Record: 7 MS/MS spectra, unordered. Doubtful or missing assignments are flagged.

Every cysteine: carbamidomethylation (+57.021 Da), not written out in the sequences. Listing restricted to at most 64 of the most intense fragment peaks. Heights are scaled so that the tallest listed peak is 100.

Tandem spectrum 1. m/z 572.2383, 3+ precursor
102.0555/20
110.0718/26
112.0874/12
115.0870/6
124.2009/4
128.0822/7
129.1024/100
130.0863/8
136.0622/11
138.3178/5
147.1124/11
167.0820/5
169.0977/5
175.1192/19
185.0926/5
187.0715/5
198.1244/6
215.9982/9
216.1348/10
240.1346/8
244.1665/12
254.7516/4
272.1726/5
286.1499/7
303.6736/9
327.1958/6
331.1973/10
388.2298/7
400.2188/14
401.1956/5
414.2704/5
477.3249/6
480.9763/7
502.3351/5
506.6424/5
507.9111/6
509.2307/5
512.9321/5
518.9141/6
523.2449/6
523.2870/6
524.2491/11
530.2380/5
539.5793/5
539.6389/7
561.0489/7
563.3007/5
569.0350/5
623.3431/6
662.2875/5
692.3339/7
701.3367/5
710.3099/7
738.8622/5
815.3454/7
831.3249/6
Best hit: no confident match

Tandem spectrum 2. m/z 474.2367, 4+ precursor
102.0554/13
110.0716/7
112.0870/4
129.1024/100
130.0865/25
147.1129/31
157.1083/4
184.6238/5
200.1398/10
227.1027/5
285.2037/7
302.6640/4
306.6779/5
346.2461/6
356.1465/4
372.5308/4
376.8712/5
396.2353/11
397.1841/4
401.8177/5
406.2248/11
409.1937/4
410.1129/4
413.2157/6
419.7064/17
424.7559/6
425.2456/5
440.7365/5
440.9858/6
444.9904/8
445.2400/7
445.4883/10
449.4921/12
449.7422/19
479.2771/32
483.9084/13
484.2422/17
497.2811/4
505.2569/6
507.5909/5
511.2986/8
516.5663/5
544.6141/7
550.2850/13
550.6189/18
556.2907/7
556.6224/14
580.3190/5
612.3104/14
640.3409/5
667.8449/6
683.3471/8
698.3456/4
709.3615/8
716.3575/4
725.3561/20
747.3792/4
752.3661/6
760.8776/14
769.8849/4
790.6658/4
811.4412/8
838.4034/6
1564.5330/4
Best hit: no confident match

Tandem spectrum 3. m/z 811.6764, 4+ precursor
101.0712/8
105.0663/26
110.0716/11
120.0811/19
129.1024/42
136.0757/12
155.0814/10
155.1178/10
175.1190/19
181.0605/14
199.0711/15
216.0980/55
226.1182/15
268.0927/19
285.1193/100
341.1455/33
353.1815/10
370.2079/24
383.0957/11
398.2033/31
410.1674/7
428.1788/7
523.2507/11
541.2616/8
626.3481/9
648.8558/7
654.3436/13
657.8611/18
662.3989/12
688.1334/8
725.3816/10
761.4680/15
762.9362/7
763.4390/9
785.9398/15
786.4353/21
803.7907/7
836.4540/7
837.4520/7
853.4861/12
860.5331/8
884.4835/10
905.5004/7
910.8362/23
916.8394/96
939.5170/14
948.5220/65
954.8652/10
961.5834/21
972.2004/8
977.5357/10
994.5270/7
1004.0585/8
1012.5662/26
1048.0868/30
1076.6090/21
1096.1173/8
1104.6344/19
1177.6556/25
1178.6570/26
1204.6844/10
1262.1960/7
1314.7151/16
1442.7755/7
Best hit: SQS(ph)LPGADSLLAKPIDKQHTDTVVNFLIR
Match confidence: firm
Other contenders: n/a
Calculated mass: 3242.6700 Da
Error: +2.0 ppm
Matched intensity: 72%
Bonds covered: 20 of 28
Fragment annotation: 101.07 [immonium Q]; 110.07 [immonium H]; 120.08 [immonium F]; 155.08 [int(PG)]; 175.12 [y1+]; 199.07 [b2-NH3+]; 216.10 [b2+]; 226.12 [int(PGA)]; 285.12 [b3-H3PO4+]; 341.15 [int(PGAD)]; 383.10 [b3+]; 398.20 [b4-H3PO4+]; 428.18 [int(PGADS)]; 541.26 [int(PGADSL)]; 648.86 [y11-H2O++]; 657.86 [y11++]; 662.40 [y5+]; 761.47 [y6+]; 785.94 [y13++]; 786.44 [y13++ 13C]; 860.53 [y7+]; 884.48 [y24+++]; 916.84 [y25+++]; 939.52 [y16-H2O++]; 948.52 [y16++]; 961.58 [y8+]; 1004.06 [y17-NH3++]; 1012.57 [y17++]; 1048.09 [y18++]; 1076.61 [y9+]; 1096.12 [y19-NH3++]; 1104.63 [y19++]; 1177.66 [y10+]; 1178.66 [y10+ 13C]; 1204.68 [y21++]; 1262.20 [y22++]; 1314.72 [y11+]; 1442.78 [y12+]

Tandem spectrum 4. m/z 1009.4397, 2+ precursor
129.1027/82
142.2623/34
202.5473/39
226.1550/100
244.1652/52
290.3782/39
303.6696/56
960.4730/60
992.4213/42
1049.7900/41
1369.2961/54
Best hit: unidentified

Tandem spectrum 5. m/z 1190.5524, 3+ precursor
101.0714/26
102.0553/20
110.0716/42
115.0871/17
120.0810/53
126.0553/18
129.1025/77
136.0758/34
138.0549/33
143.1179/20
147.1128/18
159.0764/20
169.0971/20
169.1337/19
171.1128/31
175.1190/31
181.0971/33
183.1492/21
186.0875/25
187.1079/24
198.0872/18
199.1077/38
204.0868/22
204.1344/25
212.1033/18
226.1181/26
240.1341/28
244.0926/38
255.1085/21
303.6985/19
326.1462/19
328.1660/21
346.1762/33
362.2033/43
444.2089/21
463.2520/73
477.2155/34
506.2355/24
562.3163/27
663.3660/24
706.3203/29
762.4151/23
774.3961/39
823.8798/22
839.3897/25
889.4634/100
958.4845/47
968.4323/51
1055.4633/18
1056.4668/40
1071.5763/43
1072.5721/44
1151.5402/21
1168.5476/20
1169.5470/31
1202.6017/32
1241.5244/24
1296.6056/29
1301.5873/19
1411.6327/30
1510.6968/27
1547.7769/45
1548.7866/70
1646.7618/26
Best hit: GISEDSHLESLQDVGQSAAPTFMIS(ph)PETVTGTGK
Match confidence: firm
Other contenders: n/a
Calculated mass: 3568.6280 Da
Error: +2.1 ppm
Matched intensity: 77%
Bonds covered: 17 of 33
Fragment annotation: 101.07 [immonium Q]; 102.06 [immonium E]; 110.07 [immonium H]; 120.08 [immonium F]; 129.10 [y1-H2O+]; 143.12 [a2+]; 147.11 [y1+]; 159.08 [int(SA)]; 169.10 [int(AP)]; 171.11 [b2+]; 181.10 [int(PT-H2O)]; 186.09 [int(GQ)]; 187.11 [y2-NH3+]; 199.11 [int(PT)]; 204.13 [y2+]; 240.13 [b3-H2O+]; 244.09 [int(QD)]; 328.17 [int(PTF-H2O)]; 346.18 [int(PTF)]; 362.20 [y4+]; 444.21 [int(SLQD)]; 463.25 [y5+]; 477.22 [int(PTFM)]; 562.32 [y6+]; 663.37 [y7+]; 706.32 [b13++]; 774.40 [y8-H2O+]; 839.39 [b8+]; 889.46 [y9+]; 958.48 [y10-H3PO4+]; 968.43 [b9+]; 1055.46 [b10+]; 1056.47 [y10+]; 1071.58 [y11-H3PO4+]; 1072.57 [y11-H3PO4+ 13C]; 1151.54 [y11-H2O+]; 1168.55 [b11+]; 1169.55 [y11+]; 1202.60 [y12-H3PO4+]; 1296.61 [b12+]; 1411.63 [b13+]; 1510.70 [b14+]; 1547.78 [y15-H3PO4+]; 1548.79 [y15-H3PO4+ 13C]

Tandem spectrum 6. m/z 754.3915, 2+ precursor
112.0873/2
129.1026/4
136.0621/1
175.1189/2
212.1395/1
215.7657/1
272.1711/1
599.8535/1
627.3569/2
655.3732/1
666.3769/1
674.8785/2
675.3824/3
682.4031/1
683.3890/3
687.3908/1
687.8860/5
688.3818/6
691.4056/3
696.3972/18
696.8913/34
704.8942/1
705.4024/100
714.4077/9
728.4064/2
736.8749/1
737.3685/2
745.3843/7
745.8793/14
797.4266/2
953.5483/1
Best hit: no confident match

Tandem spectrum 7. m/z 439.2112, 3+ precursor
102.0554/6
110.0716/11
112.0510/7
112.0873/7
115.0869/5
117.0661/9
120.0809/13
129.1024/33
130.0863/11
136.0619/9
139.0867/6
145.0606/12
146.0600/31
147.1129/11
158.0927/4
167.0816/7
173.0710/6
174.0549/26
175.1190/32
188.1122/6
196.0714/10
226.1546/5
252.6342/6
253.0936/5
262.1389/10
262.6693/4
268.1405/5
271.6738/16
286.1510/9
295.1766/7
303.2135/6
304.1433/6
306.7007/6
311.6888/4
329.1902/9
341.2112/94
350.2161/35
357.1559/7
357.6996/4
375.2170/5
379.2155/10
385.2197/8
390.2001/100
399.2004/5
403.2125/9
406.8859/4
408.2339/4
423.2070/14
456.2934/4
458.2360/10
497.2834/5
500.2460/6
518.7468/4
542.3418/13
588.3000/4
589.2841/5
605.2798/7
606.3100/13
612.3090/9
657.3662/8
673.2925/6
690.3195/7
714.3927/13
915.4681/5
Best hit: unknown

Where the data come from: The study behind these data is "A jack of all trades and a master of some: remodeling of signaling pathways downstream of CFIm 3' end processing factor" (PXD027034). Sample origin: Homo sapiens. For these measurements the instrument was Q Exactive HF.